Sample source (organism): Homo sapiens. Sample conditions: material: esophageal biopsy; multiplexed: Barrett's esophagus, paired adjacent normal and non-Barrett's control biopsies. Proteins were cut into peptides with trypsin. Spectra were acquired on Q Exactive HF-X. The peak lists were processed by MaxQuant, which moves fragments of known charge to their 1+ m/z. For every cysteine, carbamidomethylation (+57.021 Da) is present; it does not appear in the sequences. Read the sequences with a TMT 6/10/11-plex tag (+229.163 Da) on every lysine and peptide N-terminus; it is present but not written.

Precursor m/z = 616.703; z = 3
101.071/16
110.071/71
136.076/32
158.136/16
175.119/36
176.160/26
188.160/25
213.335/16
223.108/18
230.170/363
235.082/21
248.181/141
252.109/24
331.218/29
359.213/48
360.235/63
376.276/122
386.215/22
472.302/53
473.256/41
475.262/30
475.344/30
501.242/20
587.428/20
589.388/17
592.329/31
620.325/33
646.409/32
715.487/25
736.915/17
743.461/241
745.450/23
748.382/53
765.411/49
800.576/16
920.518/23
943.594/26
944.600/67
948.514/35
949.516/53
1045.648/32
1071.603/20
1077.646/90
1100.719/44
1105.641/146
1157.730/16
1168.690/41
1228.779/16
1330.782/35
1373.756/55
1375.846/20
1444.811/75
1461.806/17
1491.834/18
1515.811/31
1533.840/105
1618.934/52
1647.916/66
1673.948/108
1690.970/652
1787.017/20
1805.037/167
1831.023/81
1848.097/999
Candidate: ENFQKPGNVK
ID confidence: confident
Alternative assignments: nothing close
Mods: only the fixed ones
Calculated mass: 1847.0874 Da
Share of listed intensity explained: 50%
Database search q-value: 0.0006
Organism: Homo sapiens
Order not shown by the fragments: none
Labelled peaks: Imm-Q at 101.07; cleaved tag at 230.17; a1 at 331.22; b1 at 359.21; y1 at 376.28; b2 at 473.26; y2 at 475.34; y3 at 589.39; a3 at 592.33; b3 at 620.33; y4 at 646.41; b9^2 at 736.92; y5 at 743.46; y9^2 at 745.45; b4 at 748.38; a5 at 1077.65; y6 at 1100.72; b5 at 1105.64; y7 at 1228.78; b8 at 1373.76; y8 at 1375.85; precursor at 1848.10